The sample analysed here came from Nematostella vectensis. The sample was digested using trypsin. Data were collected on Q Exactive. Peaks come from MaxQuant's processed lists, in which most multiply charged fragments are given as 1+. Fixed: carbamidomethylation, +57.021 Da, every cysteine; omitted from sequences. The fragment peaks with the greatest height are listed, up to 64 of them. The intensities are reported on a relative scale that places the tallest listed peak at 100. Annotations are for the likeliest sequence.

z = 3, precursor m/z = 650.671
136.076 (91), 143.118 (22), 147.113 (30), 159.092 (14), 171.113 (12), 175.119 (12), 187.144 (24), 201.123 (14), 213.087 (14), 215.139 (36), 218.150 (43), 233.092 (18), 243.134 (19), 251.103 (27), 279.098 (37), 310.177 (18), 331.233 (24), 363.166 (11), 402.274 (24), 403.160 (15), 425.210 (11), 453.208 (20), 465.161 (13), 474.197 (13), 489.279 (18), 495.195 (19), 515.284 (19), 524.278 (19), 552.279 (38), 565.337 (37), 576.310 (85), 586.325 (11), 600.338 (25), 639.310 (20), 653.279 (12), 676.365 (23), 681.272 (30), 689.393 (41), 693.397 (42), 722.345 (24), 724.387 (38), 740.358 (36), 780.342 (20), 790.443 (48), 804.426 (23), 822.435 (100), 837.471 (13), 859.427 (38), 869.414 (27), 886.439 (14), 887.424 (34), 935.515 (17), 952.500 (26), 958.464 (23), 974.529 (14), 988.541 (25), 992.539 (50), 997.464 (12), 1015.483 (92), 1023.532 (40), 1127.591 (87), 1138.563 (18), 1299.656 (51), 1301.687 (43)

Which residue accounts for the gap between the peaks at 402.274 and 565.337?
That is a gap of 163.063, so it matches tyrosine (Y) (residue mass 163.063).

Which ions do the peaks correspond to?
* 822.435 = y7
* 1015.483 = b10
* 136.076 = imm. Y
* 992.539 = y9
* 218.150 = y2
* 693.397 = y6
* 859.427 = y16-H2O++
* 565.337 = y5
* 215.139 = b2
* 740.358 = b7
* 887.424 = b8
* 147.113 = y1
* 869.414 = b8-H2O
* 331.233 = y3
* 402.274 = y4
* 187.144 = a2
* 722.345 = b7-H2O
* 676.365 = y6-NH3
* 958.464 = b9
* 804.426 = y7-H2O
* 143.118 = internal GL-CO
* 639.310 = b6
* 243.134 = internal LE
* 935.515 = y8
* 974.529 = y9-H2O
* 201.123 = y2-NH3
* 171.113 = internal GL
* 997.464 = b10-H2O
* 363.166 = internal QYA

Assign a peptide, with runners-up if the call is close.
1) LTSHAETFAGLEQYAIAK: confident, 99%

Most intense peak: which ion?
The m/z 822.435 peak is y7, meaning the last 7 residues (EQYAIAK), charge 1+.